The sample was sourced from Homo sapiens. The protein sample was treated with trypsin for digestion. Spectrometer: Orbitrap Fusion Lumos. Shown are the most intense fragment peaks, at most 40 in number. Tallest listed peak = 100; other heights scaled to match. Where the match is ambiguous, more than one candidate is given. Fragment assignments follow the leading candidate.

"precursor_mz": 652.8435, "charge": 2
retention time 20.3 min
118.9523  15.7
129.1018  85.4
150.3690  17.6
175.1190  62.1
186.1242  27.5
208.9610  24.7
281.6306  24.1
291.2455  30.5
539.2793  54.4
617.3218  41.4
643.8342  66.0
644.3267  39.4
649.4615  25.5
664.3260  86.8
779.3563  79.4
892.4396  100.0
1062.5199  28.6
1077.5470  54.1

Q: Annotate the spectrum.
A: 175.1190 (y1) | 664.3260 (y5) | 779.3563 (y6) | 892.4396 (y7) | 1077.5470 (y9) | 539.2793 (y9 2+) | 617.3218 (y11 2+) | 643.8342 (p-H2O 2+) | 644.3267 (p-NH3 2+) | 186.1242 (int GK)

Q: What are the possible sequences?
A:
1. AGVGKLDHTNHR, 0.99

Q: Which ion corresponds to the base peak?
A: Assignment for m/z 892.4396: y7, i.e. the last 7 residues (LDHTNHR), charge 1+.

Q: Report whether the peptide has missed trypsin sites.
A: 1 missed: after K5.

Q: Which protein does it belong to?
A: Electrogenic sodium bicarbonate cotransporter 4 (SLC4A5, Q9BY07), residues 8 to 19.

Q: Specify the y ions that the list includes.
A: y1, y5, y6, y7, y9 and y11.